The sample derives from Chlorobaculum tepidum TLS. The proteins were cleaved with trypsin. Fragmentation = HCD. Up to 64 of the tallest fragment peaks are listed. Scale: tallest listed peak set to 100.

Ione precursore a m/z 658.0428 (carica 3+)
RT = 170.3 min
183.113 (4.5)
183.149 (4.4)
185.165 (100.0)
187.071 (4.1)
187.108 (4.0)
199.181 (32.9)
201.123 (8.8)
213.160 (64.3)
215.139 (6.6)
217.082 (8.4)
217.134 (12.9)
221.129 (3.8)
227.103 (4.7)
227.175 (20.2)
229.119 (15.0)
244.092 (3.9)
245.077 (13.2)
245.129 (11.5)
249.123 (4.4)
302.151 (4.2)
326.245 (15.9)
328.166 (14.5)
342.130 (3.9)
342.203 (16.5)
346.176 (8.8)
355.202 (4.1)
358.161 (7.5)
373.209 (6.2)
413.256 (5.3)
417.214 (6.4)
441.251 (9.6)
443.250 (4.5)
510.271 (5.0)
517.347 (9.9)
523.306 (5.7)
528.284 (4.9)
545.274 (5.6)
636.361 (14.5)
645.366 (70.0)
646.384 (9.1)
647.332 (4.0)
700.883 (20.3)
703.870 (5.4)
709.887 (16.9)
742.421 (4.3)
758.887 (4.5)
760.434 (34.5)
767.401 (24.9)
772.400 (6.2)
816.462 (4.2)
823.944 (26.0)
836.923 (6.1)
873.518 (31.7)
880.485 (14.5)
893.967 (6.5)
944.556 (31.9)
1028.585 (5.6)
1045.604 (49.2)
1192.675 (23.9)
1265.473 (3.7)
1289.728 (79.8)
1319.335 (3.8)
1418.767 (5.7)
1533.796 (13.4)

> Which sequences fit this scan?
LVLLDEPFTALNETLRK
Assignment confidence: very high, 99%

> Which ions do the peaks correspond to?
185.165 a2, 199.181 LL-CO internal, 201.123 LD-CO internal, 213.160 b2, 215.139 TL internal, 217.082 DE-CO internal, 217.134 PF-CO internal, 221.129 FT-CO internal, 227.103 EP internal, 227.175 LL internal, 229.119 LD internal, 244.092 NE internal, 245.077 DE internal, 245.129 PF internal, 249.123 FT internal, 326.245 b3, 328.166 PFT-H2O internal, 342.130 DEP internal, 342.203 LLD internal, 346.176 PFT internal, 358.161 LDE internal, 417.214 PFTA internal, 517.347 y4, 523.306 y9++, 636.361 y11-H2O++, 645.366 y11++, 646.384 y5, 700.883 y12-H2O++, 709.887 y12++, 742.421 y6-H2O, 758.887 y13-NH3++, 760.434 y6, 767.401 y13++, 823.944 y14++, 873.518 y7, 880.485 y15++, 944.556 y8, 1045.604 y9, 1192.675 y10, 1289.728 y11, 1418.767 y12, 1533.796 y13

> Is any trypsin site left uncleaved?
1, on the C-terminal side of R16.

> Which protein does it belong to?
ABC transporter, ATP-binding protein (CT0668, Q8KEM0), residues 151 to 167.